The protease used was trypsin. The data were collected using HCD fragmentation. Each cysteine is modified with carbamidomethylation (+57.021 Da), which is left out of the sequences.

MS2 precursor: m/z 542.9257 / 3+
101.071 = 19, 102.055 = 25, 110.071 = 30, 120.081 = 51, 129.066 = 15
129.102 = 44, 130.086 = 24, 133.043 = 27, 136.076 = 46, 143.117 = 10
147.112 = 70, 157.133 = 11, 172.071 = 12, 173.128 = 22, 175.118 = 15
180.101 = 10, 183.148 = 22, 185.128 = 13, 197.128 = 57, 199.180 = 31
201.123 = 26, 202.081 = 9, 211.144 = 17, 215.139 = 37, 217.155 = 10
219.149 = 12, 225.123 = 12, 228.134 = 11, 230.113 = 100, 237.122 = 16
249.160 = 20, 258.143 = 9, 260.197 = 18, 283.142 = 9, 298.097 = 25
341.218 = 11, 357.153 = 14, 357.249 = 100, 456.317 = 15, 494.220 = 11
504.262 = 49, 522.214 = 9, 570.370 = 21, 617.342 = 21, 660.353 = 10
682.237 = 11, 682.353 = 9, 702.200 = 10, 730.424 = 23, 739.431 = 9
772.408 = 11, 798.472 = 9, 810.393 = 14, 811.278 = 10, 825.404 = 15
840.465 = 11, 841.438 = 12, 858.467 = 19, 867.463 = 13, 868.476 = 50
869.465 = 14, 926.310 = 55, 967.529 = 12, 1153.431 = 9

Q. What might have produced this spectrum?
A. EICHCEDLNVPLK (confidence 99%)

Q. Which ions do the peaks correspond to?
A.
102.055 a1
110.071 imm H
129.102 y1-H2O
130.086 y1-NH3
133.043 imm C(cam)
147.112 y1
215.139 a2
225.123 b2-H2O
260.197 y2
357.249 y3
456.317 y4
522.214 b4-H2O
682.237 b5-H2O
798.472 y7
811.278 b6-H2O
926.310 b7-H2O
1153.431 b9-H2O

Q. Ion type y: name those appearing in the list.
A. y1, y2, y3, y4 and y7.

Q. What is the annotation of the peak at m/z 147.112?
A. At m/z 147.112 the ion is y1, which denotes the last residue (K), charge 1+.